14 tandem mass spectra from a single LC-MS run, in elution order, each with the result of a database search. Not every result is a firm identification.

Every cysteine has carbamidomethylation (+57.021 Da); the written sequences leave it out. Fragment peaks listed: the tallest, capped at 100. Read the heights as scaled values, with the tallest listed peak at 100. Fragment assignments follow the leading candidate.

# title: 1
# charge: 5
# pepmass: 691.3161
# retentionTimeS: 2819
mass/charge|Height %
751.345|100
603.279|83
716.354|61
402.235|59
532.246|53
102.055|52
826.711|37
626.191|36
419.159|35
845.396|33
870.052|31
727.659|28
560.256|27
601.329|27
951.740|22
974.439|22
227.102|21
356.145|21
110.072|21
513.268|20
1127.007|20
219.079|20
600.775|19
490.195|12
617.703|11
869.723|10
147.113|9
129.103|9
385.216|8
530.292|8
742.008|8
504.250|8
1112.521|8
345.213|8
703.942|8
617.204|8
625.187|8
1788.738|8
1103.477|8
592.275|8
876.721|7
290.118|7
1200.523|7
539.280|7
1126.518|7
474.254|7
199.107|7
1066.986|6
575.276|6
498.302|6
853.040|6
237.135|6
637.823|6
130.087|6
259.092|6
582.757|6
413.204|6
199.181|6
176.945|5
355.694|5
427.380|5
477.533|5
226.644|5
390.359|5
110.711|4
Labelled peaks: 147.11 [y1 +K]; 345.21 [y3 +PT]; 402.24 [y4 +G]; 530.29 [y5 +Q]; 601.33 [y6 +A]; 716.35 [y7 +D]; 845.40 [y8 +E]; 974.44 [y9 +E]; 1103.48 [y10 +E]; 1200.52 [y11 +P]; 600.78 [y11++]; 498.30 [b4]; 355.69 [b6++ +PD]; 413.20 [b7++ +D]; 1112.52 [b10 +ASE]; 592.28 [b11++ +A]; 727.66 [b21+++]; 1126.52 [b22++ +A]; 751.35 [b22+++]; 826.71 [b24+++ +PE]; 869.72 [b25+++ +E]; 129.10 [y1-H2O]; 130.09 [y1-NH3]; 385.22 [y4-NH3]; 513.27 [y5-NH3]; 199.18 [a2]; 199.11 [int. PT]; 227.10 [int. PE]; 259.09 [int. EE]; 356.15 [int. PEE]; 102.06 [imm. E]; 110.07 [imm. H]; 870.05 [b25+++ 13C]
Best candidate: LLRDPDDASEAHGSSSREEAGAPEEEDAQGPTK with an M+1 precursor, near certain

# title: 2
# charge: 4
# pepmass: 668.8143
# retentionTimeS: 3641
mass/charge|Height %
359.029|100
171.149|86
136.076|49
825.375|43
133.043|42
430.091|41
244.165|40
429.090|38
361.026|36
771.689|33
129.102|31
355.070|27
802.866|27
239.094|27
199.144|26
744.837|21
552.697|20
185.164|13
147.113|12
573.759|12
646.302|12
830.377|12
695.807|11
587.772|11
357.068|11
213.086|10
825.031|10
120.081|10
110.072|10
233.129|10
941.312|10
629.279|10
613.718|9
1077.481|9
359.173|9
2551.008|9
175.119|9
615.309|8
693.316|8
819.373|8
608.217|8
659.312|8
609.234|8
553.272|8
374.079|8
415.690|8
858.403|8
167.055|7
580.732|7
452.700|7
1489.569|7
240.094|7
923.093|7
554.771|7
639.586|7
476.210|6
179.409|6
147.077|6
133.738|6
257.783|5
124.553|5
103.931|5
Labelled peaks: 175.12 [y1 +R]; 693.32 [y5]; 830.38 [y6 +H]; 415.69 [y6++]; 573.76 [y10++]; 744.84 [y13++ +VDQ]; 771.69 [y20+++]; 825.03 [y21+++ +C]; 199.14 [b2 +VV]; 359.17 [b3 +C]; 629.28 [y11-NH3++]; 171.15 [a2]; 110.07 [imm. H]; 133.04 [imm. C(cam)]
Best candidate: VVCPRPQSCVVDQTGSAHCVVCR with an M+1 precursor, very likely

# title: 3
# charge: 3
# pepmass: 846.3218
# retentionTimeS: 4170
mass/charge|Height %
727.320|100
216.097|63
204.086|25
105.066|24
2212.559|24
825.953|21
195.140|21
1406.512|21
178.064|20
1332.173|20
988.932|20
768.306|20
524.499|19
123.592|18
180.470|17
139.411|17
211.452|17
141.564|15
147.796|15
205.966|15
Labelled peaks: 727.32 [y6]; 768.31 [y13++]; 216.10 [b2 +SQ]
Best candidate: SQCCPGFYESGEM(ox)CVPHCADK with an M+2 precursor, toss-up; else SQCCP(ox)GFYESGEMCVPHCADK with an M+2 precursor, long shot
Too few site-determining ions to place the modification firmly.

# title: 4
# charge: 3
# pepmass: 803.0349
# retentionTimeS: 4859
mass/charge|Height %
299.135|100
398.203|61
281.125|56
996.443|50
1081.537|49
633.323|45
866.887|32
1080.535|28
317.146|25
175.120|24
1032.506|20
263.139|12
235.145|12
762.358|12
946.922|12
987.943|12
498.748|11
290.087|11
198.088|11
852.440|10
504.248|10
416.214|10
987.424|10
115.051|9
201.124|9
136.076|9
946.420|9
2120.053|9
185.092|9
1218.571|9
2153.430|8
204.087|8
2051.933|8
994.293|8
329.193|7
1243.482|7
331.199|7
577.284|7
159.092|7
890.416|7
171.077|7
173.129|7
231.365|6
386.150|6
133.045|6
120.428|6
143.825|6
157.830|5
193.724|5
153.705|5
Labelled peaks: 175.12 [y1 +R]; 633.32 [y5]; 762.36 [y6 +E]; 890.42 [y7 +Q]; 1032.51 [y9 +AA]; 1218.57 [y10 +W]; 866.89 [y14++]; 996.44 [y17++ +TGT]; 115.05 [b1 +(carb)-A]; 317.15 [b3 +TT]; 416.21 [b4 +V]; 987.42 [y17-H2O++]; 987.94 [y17-NH3++]; 198.09 [b2-H2O]; 299.14 [b3-H2O]; 398.20 [b4-H2O]; 173.13 [int. TV-CO]; 201.12 [int. TV]; 386.15 [int. PCQ]; 133.05 [imm. C(cam)]; 159.09 [imm. W]
Best candidate: (carb)-ATTVTGTPCQEWAAQEPHSHR, very likely
Source protein: Plasminogen (PLG, P12545)
Position in protein: 494-514

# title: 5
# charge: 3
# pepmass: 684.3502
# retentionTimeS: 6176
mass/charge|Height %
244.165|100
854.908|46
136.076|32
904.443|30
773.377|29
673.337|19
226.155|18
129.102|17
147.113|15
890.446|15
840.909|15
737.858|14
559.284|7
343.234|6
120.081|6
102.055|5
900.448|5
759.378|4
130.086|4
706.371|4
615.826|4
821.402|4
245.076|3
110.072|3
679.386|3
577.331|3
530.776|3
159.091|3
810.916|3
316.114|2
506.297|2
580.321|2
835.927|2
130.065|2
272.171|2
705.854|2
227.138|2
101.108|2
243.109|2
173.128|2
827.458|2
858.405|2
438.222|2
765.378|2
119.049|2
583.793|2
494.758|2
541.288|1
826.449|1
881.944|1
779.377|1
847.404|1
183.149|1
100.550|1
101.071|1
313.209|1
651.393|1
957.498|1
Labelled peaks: 147.11 [y1 +K]; 244.17 [y2 +P]; 343.23 [y3 +V]; 506.30 [y4 +Y]; 577.33 [y5 +A]; 706.37 [y6 +E]; 821.40 [y7 +D]; 313.21 [b2 +RR]; 438.22 [b7++]; 494.76 [b8++ +L]; 559.28 [b9++ +E]; 615.83 [b10++ +L]; 673.34 [b11++ +D]; 737.86 [b12++ +E]; 773.38 [b13++ +A]; 854.91 [b14++ +Y]; 904.44 [b15++ +V]; 129.10 [y1-H2O]; 130.09 [y1-NH3]; 226.16 [y2-H2O]; 227.14 [y2-NH3]; 858.41 [b7-NH3]; 245.08 [int. DE]; 316.11 [int. DEA]; 101.11 [imm. K]; 102.06 [imm. E]; 120.08 [imm. F]; 136.08 [imm. Y]
Best candidate: RRPCFSALELDEAYVPK, near certain

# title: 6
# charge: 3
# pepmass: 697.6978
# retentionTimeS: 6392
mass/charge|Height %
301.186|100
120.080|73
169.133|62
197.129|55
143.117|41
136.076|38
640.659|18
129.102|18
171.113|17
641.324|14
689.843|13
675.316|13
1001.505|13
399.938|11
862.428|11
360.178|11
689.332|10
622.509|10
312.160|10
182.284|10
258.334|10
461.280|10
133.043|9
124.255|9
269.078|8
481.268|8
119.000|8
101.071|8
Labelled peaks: 301.19 [y3 +PGK]; 1001.51 [y9]; 862.43 [y16++]; 640.66 [y18+++ +PV]; 171.11 [b2 +AV]; 129.10 [y1-H2O]; 641.32 [y6-NH3]; 143.12 [a2]; 101.07 [imm. Q]
Best candidate: AVPVAADQHTVTIEDLEPGK with an M+1 precursor, toss-up

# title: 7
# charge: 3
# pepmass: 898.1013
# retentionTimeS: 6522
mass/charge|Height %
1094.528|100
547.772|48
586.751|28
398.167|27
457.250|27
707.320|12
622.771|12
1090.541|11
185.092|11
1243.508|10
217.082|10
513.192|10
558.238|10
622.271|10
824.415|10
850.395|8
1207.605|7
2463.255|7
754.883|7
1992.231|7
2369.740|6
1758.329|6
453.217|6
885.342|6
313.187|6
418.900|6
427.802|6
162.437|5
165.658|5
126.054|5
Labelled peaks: 457.25 [y4]; 1094.53 [y10]; 547.77 [y10++]; 1207.61 [y11 +I]; 398.17 [b4]; 513.19 [b5 +D]; 185.09 [a2]; 313.19 [int. AGAL]
Best candidate: DPGQDFGQAGAAGALGAIPSSHTQPANR with an M+1 precursor, toss-up

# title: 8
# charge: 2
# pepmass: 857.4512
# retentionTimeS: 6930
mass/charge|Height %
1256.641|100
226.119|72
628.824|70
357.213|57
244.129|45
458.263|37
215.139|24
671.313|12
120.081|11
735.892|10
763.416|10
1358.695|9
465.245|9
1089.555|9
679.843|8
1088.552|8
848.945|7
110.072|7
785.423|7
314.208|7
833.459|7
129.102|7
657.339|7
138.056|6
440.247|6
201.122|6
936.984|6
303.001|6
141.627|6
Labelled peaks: 763.42 [y7]; 1088.55 [y10 +TSH]; 1256.64 [y12 +PA]; 628.82 [y12++]; 735.89 [y14++ +LT]; 785.42 [y15++ +V]; 244.13 [b2 +(carb)-TV]; 357.21 [b3 +L]; 458.26 [b4 +T]; 226.12 [b2-H2O]; 440.25 [b4-H2O]; 848.95 [precursor-NH3++]; 201.12 [int. VT]; 215.14 [int. LT]; 314.21 [int. VLT]; 110.07 [imm. H]; 1089.56 [y10 13C]
Best candidate: (carb)-TVLTPATSHMGSVTIR, toss-up

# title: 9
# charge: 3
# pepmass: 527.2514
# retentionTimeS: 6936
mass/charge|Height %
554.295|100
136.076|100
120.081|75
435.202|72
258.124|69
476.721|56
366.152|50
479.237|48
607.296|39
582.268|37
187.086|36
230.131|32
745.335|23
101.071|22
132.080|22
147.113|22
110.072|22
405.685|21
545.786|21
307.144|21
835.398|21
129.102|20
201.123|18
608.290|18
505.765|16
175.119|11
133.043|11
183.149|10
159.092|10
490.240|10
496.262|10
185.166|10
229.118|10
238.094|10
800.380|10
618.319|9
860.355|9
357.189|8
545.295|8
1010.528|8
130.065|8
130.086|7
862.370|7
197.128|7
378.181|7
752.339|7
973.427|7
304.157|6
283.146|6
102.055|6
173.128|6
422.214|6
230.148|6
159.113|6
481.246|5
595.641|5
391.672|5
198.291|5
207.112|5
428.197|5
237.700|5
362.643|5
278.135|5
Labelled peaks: 147.11 [y1 +K]; 307.14 [y2 +C]; 378.18 [y3 +A]; 435.20 [y4 +G]; 582.27 [y5 +F]; 745.34 [y6 +Y]; 860.36 [y7 +D]; 238.09 [b2 +(carb)-GH]; 366.15 [b3 +Q]; 479.24 [b4 +L]; 607.30 [b5 +Q]; 835.40 [b7 +LD]; 129.10 [y1-H2O]; 130.09 [y1-NH3]; 201.12 [int. LD-CO]; 229.12 [int. LD]; 101.07 [imm. Q]; 110.07 [imm. H]; 120.08 [imm. F]; 133.04 [imm. C(cam)]; 136.08 [imm. Y]
Best candidate: (carb)-GHQLQLDYFGACK, very likely

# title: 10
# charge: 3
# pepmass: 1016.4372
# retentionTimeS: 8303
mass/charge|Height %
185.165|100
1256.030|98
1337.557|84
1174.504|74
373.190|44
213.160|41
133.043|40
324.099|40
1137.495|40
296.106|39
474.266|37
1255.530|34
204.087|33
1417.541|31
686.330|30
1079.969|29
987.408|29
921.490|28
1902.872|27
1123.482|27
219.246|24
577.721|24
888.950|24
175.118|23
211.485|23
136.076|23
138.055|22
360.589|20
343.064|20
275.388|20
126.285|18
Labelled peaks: 175.12 [y1 +R]; 474.27 [y4 +AID]; 1137.50 [y10]; 987.41 [y17++]; 1174.50 [y20++ +TSW]; 1256.03 [y21++ +Y]; 1337.56 [y22++ +Y]; 213.16 [b2 +LV]; 373.19 [b3 +C]; 185.17 [a2]; 296.11 [int. CY-CO]; 324.10 [int. CY]; 133.04 [imm. C(cam)]; 136.08 [imm. Y]
Best candidate: LVCYYTSWSQ(deam)YREGDGSCFPDAIDR with an M+1 precursor, very likely

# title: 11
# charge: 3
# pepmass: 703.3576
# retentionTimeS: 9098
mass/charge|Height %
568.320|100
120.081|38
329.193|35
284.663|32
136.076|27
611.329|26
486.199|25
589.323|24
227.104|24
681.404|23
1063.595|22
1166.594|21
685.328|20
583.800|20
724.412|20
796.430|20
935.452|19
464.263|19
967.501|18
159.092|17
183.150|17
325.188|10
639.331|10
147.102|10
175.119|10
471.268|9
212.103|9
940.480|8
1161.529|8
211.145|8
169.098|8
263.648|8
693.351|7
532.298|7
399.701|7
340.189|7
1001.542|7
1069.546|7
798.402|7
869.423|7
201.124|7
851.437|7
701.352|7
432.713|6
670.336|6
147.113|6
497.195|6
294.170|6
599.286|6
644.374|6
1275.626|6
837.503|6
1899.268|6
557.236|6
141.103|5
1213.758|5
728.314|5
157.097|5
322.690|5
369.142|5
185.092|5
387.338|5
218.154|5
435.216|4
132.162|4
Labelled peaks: 175.12 [y1 +R]; 329.19 [y3 +PG]; 471.27 [y5 +AA]; 568.32 [y6 +P]; 284.66 [y6++]; 681.40 [y7 +L]; 796.43 [y8 +D]; 1069.55 [y10 +SW]; 1166.59 [y11 +P]; 583.80 [y11++]; 798.40 [b8]; 869.42 [b9 +A]; 940.48 [b10 +A]; 369.14 [b3-H2O]; 497.20 [b5-H2O]; 851.44 [b9-H2O]; 141.10 [int. AP-CO]; 157.10 [int. PS-CO]; 169.10 [int. AP]; 183.15 [int. LP-CO]; 185.09 [int. PS]; 211.15 [int. LP]; 486.20 [int. PSWD]; 599.29 [int. PSWDL]; 159.09 [imm. W]
Best candidate: EEQGAAVLAAPSWDLPAAPGR with an M+2 precursor, near certain

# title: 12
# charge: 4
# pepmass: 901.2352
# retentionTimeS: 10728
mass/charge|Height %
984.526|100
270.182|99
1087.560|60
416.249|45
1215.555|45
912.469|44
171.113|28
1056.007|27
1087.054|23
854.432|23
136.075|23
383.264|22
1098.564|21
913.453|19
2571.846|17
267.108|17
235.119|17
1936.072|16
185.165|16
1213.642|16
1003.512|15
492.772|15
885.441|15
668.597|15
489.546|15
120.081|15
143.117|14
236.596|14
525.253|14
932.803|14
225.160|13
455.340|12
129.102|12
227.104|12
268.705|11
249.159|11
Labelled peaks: 416.25 [y4]; 984.53 [y9]; 492.77 [y9++]; 1098.56 [y10 +N]; 267.11 [b2 +EH]; 854.43 [b15++]; 129.10 [y1-H2O]; 1087.05 [b20-H2O++]; 1087.56 [b20-NH3++]; 136.08 [imm. Y]
Best candidate: EHIALDTLSYSSYKVPSLVSVVINPELQTPATK with an M+2 precursor, toss-up

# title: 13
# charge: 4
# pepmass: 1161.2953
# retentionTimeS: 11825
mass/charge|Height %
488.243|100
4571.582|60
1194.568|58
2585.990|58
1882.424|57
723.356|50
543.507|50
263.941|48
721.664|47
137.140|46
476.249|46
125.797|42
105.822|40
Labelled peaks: 488.24 [y4]; 1194.57 [y20++]; 1882.42 [b33++]
Best candidate: LEPGREYLIM(ox)GLDGATYDLEGHPQYLLDSNSWIEEMPSER with an M+2 precursor, long shot; else LEP(ox)GREYLIMGLDGATYDLEGHPQYLLDSNSWIEEMPSER with an M+2 precursor, long shot; else LEPGREYLIMGLDGATYDLEGHPQYLLDSNSWIEEM(ox)PSER with an M+2 precursor, long shot
Too few site-determining ions to place the modification firmly.

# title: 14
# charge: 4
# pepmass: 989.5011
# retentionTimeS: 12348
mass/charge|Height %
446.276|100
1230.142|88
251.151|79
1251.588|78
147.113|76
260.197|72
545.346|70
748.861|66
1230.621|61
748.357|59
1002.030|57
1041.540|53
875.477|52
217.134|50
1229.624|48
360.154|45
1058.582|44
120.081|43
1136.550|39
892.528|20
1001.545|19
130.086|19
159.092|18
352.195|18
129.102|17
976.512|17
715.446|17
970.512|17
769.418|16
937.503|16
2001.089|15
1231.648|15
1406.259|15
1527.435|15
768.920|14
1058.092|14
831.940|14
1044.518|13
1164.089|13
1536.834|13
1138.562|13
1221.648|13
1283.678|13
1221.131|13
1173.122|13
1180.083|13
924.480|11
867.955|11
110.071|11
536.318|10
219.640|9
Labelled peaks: 147.11 [y1 +K]; 260.20 [y2 +L]; 446.28 [y3 +W]; 545.35 [y4 +V]; 715.45 [y6 +GI]; 875.48 [y7 +C]; 976.51 [y8 +T]; 1136.55 [y9 +C]; 1251.59 [y10 +D]; 748.36 [y12++ +PF]; 251.15 [b2 +LH]; 352.20 [b3 +T]; 536.32 [b5 +LA]; 970.51 [b9]; 1041.54 [b10 +A]; 1536.83 [b15]; 768.92 [b15++]; 937.50 [b18++ +SHL]; 1001.55 [b19++ +Q]; 1058.09 [b20++ +I]; 1229.62 [b23++ +NDN]; 129.10 [y1-H2O]; 130.09 [y1-NH3]; 1164.09 [b22-NH3++]; 1221.13 [b23-NH3++]; 360.15 [int. PFD]; 110.07 [imm. H]; 120.08 [imm. F]; 159.09 [imm. W]; 748.86 [y12++ 13C]; 769.42 [b15++ 13C]
Best candidate: LHTLAEGTFAPLTALSHLQINDNPFDCTCGIVWLK with an M+2 precursor, very likely
Source protein: Immunoglobulin superfamily containing leucine-rich repeat protein (ISLR, A0A5F8AG47)
Position in protein: 158-192

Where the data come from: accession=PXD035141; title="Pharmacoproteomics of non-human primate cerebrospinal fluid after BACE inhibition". The specimen is from Macaca mulatta. Protease: trypsin. MS/MS on Q Exactive, fragmentation by HCD.